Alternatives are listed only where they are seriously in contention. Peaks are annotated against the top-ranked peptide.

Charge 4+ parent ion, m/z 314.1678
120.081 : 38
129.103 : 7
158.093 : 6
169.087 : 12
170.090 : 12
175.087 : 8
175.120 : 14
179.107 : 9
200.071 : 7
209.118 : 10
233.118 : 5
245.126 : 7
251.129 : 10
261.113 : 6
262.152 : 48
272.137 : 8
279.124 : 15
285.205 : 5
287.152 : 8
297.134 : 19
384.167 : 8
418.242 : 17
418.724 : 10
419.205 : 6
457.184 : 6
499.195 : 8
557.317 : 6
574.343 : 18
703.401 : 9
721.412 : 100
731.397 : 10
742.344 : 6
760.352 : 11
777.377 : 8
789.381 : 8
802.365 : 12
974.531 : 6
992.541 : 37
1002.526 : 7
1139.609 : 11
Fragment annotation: y6 721.412, y2 262.152, imm. F 120.081, y8 992.541, y5 574.343, y4 418.242, y1 175.120, y9 1139.609, y7^2+ 418.724, y6-H2O 703.401, int. RD 272.137, y2-NH3 245.126, y5-NH3 557.317, y1-NH3 158.093, y8-H2O 974.531, int. FRD 419.205
Top hit: NFRDFRGVSR (confident, 99%)
Chemical formula: C54H84N20O15
Monoisotopic mass: 1252.6425 Da
Precursor mass error: -0.3 ppm
Explained intensity: 61%
Organism: Homo sapiens
Residues the ladder does not order: G7-V8

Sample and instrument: The biological material was derived from Homo sapiens. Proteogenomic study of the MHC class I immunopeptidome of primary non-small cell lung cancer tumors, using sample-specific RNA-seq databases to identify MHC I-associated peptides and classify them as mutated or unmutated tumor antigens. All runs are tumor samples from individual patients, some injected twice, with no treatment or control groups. Sample details: material: lung tumor tissue; clinical group: non-small cell lung carcinoma; extract: MHC class I immunoprecipitation (W6/32), eluted peptides. Enzyme field: none; sample not digested. Instrument of acquisition: orbitrap.